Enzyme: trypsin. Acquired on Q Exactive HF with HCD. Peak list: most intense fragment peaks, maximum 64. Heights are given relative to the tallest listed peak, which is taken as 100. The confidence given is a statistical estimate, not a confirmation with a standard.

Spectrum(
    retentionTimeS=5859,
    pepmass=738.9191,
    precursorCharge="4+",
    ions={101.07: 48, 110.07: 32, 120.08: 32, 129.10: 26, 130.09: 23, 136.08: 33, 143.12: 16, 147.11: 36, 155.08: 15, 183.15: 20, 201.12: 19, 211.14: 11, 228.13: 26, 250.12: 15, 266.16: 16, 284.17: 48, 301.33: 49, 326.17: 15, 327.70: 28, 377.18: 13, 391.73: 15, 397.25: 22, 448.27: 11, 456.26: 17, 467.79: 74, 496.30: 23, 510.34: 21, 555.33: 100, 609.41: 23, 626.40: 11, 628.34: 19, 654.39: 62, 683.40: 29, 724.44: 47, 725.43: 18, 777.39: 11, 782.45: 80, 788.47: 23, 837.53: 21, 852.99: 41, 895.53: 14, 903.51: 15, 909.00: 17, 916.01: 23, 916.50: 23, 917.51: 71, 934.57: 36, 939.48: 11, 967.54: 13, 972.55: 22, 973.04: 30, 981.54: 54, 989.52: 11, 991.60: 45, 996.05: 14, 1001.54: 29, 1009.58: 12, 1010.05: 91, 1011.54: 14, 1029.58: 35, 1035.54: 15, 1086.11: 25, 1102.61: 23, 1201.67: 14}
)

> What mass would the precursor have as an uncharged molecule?
Neutral mass: 2951.647 Da; formula: (m/z − 1.00728) × 4.

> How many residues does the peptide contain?
26 residues.

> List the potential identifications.
RGIEVVQLNLSRPIEEQGPLDVIIHK
P(correct): 99%

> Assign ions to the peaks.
{"555.33": "b5", "1010.05": "b18 2+", "782.45": "b7", "467.79": "y8 2+", "917.51": "b16 2+", "654.39": "b6", "981.54": "b17 2+", "284.17": "y2", "101.07": "Q immonium", "724.44": "y6", "991.60": "y9", "852.99": "b15 2+", "147.11": "y1", "934.57": "y8", "1029.58": "y18 2+", "110.07": "H immonium", "973.04": "y17 2+ isotope", "683.40": "b12 2+", "1001.54": "b18-NH3 2+", "327.70": "b6 2+", "228.13": "internal VQ", "129.10": "y1-H2O", "1086.11": "y19 2+", "130.09": "y1-NH3", "609.41": "y5", "496.30": "y9 2+", "788.47": "b14 2+", "916.01": "y16 2+", "972.55": "y17 2+", "397.25": "y3", "837.53": "y7", "510.34": "y4", "183.15": "internal PI-CO", "201.12": "internal LS", "909.00": "b16-NH3 2+", "456.26": "b4", "266.16": "y2-H2O", "391.73": "b7 2+", "155.08": "internal GP", "326.17": "internal PLD", "895.53": "b8", "1009.58": "b9", "211.14": "internal PI", "448.27": "b8 2+", "626.40": "a6"}

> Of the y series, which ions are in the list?
y1, y2, y3, y4, y5, y6, y7, y8, y9, y16, y17, y18 and y19.

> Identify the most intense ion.
The signal at m/z 555.33 is annotated b5: the first 5 residues (RGIEV), charge 1+.

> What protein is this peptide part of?
Inositol-tetrakisphosphate 1-kinase (Itpk1, Q8BYN3), residues 34 to 59.

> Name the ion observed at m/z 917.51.
m/z 917.51 is labelled b16 2+, which refers to the first 16 residues (RGIEVVQLNLSRPIEE), charge 2+.